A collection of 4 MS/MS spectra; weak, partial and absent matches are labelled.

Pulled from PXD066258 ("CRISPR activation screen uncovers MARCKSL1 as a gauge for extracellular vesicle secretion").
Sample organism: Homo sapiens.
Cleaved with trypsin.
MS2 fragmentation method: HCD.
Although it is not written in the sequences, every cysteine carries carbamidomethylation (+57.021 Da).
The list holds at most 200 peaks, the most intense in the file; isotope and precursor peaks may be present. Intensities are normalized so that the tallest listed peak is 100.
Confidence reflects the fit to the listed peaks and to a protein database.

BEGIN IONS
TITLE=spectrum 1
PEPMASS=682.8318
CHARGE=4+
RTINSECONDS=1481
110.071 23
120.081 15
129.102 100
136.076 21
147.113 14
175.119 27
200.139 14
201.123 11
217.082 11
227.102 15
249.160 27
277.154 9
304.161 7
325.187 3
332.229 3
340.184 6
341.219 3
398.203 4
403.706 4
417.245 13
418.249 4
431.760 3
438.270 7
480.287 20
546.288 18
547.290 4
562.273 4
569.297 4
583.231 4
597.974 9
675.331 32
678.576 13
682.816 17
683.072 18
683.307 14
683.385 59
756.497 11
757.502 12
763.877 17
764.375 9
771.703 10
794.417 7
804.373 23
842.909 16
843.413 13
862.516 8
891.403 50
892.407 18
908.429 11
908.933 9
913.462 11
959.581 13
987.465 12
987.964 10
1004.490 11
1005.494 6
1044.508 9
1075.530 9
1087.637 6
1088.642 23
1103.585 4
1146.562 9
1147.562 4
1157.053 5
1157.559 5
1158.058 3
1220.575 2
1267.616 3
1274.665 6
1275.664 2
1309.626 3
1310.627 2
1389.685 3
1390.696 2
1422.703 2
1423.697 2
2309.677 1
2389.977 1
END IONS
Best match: ESAKPEISAMSAHDKAALSEEELER, probability 0.99
Modified residues: none; Calculated monoisotopic mass: 2727.3021 Da; Species: Homo sapiens; Observed mass: 2727.298 Da
Fragment assignments:
- y7, 891.403
- y5, 675.331
- y1, 175.119
- y6, 804.373
- H immonium, 110.071
- y7+i, 892.407
- y4, 546.288
- y13^2, 763.877
- y15^2, 842.909
- internal-PE, 227.102
- internal-AK, 200.139
- y15^2+i, 843.413
- y3, 417.245
- p-NH3^4, 678.576
- y18^2, 987.465
- y16^2, 908.429
- b2, 217.082
- y8, 1004.490
- internal-IS, 201.123
- b9, 913.462
- y18^2+i, 987.964
- y21^3, 771.703
- y16^2+i, 908.933
- y13^2+i, 764.375
- b10, 1044.508
- y9, 1075.530
- y10, 1146.562
- y2, 304.161
- y8+i, 1005.494
- internal-PEI, 340.184
- y11, 1274.665
- y21^2+i, 1157.559
- y21^2, 1157.053
- b4-H2O, 398.203
- y4+i, 547.290
- y10+i, 1147.562
- y3+i, 418.249
- y15^3, 562.273
- y12, 1389.685
- y21^2+2i, 1158.058
- y11+i, 1275.664
- y12+i, 1390.696

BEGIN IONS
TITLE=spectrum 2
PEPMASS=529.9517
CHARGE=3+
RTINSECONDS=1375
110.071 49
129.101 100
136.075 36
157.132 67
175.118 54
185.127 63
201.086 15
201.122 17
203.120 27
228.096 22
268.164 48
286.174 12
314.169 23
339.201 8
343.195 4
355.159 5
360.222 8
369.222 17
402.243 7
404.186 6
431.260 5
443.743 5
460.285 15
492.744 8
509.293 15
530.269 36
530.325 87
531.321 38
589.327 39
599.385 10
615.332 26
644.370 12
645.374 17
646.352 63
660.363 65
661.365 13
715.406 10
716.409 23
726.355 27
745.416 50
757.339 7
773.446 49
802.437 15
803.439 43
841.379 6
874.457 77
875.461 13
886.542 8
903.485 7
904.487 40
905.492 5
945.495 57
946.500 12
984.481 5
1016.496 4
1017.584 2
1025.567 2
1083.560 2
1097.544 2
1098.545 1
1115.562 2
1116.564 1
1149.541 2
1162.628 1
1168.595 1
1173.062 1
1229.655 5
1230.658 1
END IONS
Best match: SSAIPDFRDPQKVK, probability 0.90
Modified residues: none; Calculated monoisotopic mass: 1586.8417 Da; Species: Homo sapiens; Observed mass: 1586.833 Da
Fragment assignments:
- y1-H2O, 129.101
- y10^2, 615.332
- b3-H2O, 228.096
- y8^2, 509.293
- y5, 599.385
- y10, 1229.655
- y8, 1017.584
- y10+i, 1230.658

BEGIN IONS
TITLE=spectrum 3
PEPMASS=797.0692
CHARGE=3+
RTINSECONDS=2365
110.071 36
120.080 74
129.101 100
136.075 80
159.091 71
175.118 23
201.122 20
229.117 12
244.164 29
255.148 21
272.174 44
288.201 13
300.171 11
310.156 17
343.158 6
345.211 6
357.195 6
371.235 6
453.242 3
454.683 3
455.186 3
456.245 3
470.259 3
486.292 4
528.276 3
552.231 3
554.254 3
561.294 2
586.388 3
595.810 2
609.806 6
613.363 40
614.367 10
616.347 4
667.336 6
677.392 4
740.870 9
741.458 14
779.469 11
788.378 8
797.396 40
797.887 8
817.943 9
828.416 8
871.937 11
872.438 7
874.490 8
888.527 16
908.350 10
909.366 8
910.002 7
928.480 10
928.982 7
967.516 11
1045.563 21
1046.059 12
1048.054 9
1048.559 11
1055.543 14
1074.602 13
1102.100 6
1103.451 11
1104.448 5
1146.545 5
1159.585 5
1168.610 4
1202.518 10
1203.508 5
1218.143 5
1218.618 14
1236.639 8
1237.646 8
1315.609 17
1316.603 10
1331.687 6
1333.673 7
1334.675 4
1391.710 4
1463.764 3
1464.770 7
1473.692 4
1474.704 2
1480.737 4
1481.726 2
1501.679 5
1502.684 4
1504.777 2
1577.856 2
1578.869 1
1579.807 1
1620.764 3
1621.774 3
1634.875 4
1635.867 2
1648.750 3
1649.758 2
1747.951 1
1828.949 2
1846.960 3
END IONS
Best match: YMFFNREDVLWFKPVELR, probability 0.99
Modified residues: none; Calculated monoisotopic mass: 2388.2089 Da; Species: Homo sapiens; Observed mass: 2388.186 Da
Fragment assignments:
- Y immonium, 136.075
- F immonium, 120.080
- W immonium, 159.091
- internal-LW-CO, 272.174
- y5, 613.363
- y1, 175.118
- internal-VE-CO, 201.122
- b10, 1315.609
- y7, 888.527
- y6, 741.458
- y2, 288.201
- y8, 1074.602
- internal-VE, 229.117
- b8, 1103.451
- y16^2+i, 1048.559
- internal-LW, 300.171
- b10+i, 1316.603
- b9, 1202.518
- y5+i, 614.367
- y16^2, 1048.054
- y6^2, 371.235
- b8+i, 1104.448
- b11, 1501.679
- b11+i, 1502.684
- a11, 1473.692
- b12, 1648.750
- b8^2, 552.231
- a12, 1620.764
- a12+i, 1621.774
- b12+i, 1649.758
- a11+i, 1474.704

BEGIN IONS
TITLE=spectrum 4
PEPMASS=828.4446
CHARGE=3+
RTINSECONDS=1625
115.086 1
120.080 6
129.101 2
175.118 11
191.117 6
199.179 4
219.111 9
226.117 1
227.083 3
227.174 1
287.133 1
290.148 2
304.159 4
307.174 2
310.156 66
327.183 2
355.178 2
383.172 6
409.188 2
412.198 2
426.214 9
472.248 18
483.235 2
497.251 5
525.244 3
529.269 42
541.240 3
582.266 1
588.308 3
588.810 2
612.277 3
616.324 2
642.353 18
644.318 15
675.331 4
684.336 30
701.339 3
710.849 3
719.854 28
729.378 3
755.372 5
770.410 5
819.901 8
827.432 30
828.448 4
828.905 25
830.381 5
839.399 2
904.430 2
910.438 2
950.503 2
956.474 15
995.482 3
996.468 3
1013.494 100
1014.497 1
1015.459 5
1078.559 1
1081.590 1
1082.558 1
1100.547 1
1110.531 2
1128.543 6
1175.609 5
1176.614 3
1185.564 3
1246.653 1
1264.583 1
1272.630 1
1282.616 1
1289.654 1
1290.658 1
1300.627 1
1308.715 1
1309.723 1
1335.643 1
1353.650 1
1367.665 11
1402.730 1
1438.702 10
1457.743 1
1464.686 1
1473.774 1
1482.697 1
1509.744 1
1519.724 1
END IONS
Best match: LIGDAAKNQVALNPQNTVFDAKR, probability 0.60
Observed mass: 2482.312 Da
Fragment assignments:
- y4-NH3, 472.248
- y1, 175.118
- F immonium, 120.080
- y10, 1175.609
- p^3, 828.448
- a2, 199.179
- y10^2, 588.308
- y10+i, 1176.614
- y8, 950.503
- y10^2+i, 588.810
- y11, 1289.654
- b2, 227.174
- b11, 1081.590
- b21-NH3^2, 1082.558
- b13, 1308.715
- y9, 1078.559
- y11+i, 1290.658
- y13, 1473.774
- b13+i, 1309.723
- y12, 1402.730
- y11-NH3, 1272.630